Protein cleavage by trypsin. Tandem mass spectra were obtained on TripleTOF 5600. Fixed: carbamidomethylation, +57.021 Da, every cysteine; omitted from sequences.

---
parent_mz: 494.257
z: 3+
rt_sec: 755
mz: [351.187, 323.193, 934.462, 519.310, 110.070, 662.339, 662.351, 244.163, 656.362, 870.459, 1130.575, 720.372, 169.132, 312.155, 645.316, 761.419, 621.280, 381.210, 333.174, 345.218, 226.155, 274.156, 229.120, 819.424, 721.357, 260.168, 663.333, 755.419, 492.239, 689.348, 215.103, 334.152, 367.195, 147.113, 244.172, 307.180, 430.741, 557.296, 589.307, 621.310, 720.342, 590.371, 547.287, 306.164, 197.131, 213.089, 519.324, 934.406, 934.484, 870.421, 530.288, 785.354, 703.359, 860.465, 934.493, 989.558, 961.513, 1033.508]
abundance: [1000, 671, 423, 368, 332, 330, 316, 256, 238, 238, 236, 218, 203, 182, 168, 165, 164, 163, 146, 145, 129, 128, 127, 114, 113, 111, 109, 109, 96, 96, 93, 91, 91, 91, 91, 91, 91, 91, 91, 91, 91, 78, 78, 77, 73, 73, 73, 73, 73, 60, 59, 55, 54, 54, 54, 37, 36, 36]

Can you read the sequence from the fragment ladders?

Converting the precursor at m/z 494.257 (3+) to neutral mass gives 1479.749 Da.

The y ladder begins at 19.018 (water plus a proton) and is read from the C-terminus:
y1 147.113: +128.095 = K
y2 244.163: +97.050 = P
y3 345.218: +101.055 = T
y4 492.239: +147.021 = M(+15.99)
y5 621.280: +129.041 = E
y7 819.424: +198.144 = a mass that would fit V + V
y8 934.462: +115.038 = D
y10 1130.575: +196.113 = a gap that could be P + V
Last y ion to MH+: 350.18 = a gap (residues unknown)

b fragments, read from the N-terminus, starting with one proton (1.007):
b? 351.187: +350.180 = a gap (residues unknown)
b? 662.339: +311.152 = a gap (residues unknown)
b? 761.419: +99.080 = V

The complement of y 621.280 lies 99.06 from b 761.419: V

Combined: <gap 350.180><gap 196.113>DVVEM[+15.9949]TPK. These steps give only the mass of each gap.

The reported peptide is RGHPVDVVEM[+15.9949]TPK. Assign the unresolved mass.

350.180 Da is RGH, whose residues add up to 350.181.
196.113 Da is PV, whose residues add up to 196.121.
Calculated mass 1479.750 Da; observed 1479.749 Da.

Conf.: secure
Labelled peaks: H immonium (110.070) | y(1) (147.113) | int(PV-CO) (169.132) | int(PV) (197.131) | int(VD) (215.103) | y(2)-H2O (226.155) | int(VE) (229.120) | y(2) (244.163) | b(5) 2+ (274.156) | int(PVD) (312.155) | a(3) (323.193) | b(3)-H2O (333.174) | b(3)-NH3 (334.152) | y(3) (345.218) | b(3) (351.187) | b(7) 2+ (381.210) | b(8) 2+ (430.741) | y(4) (492.239) | b(5)-NH3 (530.288) | y(10)-NH3 2+ (557.296) | y(5) (621.280) | b(6)-NH3 (645.316) | y(6)-CH4SO (656.362) | b(6) (662.339) | b(6) isotope (663.333) | y(6)-NH3 (703.359) | y(6) (720.372) | y(7)-CH4SO (755.419) | b(7) (761.419) | y(7) (819.424) | b(8) (860.465) | y(8)-CH4SO (870.459) | y(8) (934.462) | y(9) (1033.508) | y(10) (1130.575)